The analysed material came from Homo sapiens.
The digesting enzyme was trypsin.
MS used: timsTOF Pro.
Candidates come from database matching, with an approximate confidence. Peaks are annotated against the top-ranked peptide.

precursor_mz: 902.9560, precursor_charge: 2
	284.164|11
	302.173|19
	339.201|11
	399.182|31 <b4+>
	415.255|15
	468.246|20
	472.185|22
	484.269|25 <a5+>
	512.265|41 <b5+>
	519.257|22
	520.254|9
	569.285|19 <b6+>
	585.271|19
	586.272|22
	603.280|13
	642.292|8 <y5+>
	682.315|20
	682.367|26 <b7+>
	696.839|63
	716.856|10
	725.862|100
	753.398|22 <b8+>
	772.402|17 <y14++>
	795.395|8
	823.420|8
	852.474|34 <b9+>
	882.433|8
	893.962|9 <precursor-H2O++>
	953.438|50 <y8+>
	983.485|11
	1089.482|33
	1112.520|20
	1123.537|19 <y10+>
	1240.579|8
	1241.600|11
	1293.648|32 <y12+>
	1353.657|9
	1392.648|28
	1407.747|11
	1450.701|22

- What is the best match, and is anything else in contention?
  {"GFGHIGIAVPDVYSAC(pam)K": "firm"}

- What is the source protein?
  Lactoylglutathione lyase (GLO1, Q04760), residues 124 to 140.

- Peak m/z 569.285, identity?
  m/z 569.285, ion b6+, the first 6 residues (GFGHIG), charge 1+.